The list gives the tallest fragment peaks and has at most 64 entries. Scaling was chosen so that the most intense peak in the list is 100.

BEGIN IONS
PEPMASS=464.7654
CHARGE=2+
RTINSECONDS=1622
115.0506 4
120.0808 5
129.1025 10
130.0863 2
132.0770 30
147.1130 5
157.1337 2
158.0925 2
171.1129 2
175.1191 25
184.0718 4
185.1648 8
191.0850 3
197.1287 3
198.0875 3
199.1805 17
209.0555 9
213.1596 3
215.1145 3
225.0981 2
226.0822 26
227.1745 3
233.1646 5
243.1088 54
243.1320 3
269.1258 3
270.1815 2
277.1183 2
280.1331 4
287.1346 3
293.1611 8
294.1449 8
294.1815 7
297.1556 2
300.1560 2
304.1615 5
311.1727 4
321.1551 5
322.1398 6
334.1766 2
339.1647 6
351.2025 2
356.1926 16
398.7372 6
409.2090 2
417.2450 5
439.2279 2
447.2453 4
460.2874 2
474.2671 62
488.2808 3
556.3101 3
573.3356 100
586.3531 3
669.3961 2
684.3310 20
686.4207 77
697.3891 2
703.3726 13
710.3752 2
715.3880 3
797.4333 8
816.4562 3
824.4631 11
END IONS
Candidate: NQIVGLER [0.99]
PTMs: none
Chemical formula: C39H69N13O13
Theoretical neutral mass: 927.5138 Da
Error: +2.7 ppm
Share of listed intensity explained: 64%
Cleavages seen: 6 of 7
Neutral mass: 927.516 Da
Order not fixed by the main ion series: N1-Q2
Fragment ions: y1-NH3+ = 158.0925, internal GL = 171.1129, y1+ = 175.1191, internal IV-CO = 185.1648, internal IV = 213.1596, a2+ = 215.1145, b2-H2O+ = 225.0981, b2-NH3+ = 226.0822, b2+ = 243.1088, internal LE = 243.1320, internal IVG = 270.1815, y2-NH3+ = 287.1346, internal GLE = 300.1560, y2+ = 304.1615, b3-NH3+ = 339.1647, b3+ = 356.1926, y7-H2O++ = 398.7372, y3+ = 417.2450, y4+ = 474.2671, y5-NH3+ = 556.3101, y5+ = 573.3356, y6-NH3+ = 669.3961, y6+ = 686.4207

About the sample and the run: Recorded for this sample: run type: standard. Precursors were fragmented using HCD. The peptides are synthetic standards.